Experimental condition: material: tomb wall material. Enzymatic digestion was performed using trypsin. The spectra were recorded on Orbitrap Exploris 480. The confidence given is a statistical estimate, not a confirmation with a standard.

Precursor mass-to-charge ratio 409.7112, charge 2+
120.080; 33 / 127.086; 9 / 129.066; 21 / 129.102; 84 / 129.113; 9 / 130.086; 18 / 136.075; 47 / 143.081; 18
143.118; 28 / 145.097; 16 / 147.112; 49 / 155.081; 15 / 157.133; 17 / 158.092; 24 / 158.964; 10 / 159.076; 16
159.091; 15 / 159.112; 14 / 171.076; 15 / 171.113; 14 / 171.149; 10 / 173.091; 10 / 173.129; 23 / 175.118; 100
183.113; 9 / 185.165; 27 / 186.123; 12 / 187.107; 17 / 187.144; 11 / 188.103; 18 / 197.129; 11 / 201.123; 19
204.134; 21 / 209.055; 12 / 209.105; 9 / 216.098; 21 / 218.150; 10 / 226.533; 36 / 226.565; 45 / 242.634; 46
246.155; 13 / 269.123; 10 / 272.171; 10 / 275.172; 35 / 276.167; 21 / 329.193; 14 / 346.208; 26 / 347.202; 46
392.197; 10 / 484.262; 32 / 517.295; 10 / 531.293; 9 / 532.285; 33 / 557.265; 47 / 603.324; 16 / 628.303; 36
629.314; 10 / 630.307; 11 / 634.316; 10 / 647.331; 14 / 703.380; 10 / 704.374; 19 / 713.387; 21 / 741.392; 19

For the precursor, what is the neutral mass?
Using (m/z − 1.00728) × 2, the mass is 817.408 Da.

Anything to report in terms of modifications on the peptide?
No, none to report.

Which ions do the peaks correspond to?
147.112  y(1) +K
204.134  y(2) +G
275.172  y(3) +A
346.208  y(4) +A
532.285  y(5) +W
603.324  y(6) +A
704.374  y(7) +T
216.098  b(2) +NT
129.102  y(1)-18
130.086  y(1)-17
186.123  y(2)-18
187.107  y(2)-17
269.123  b(3)-18
188.103  a(2)
159.091  immonium W

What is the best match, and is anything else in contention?
NTAWAAGK 99%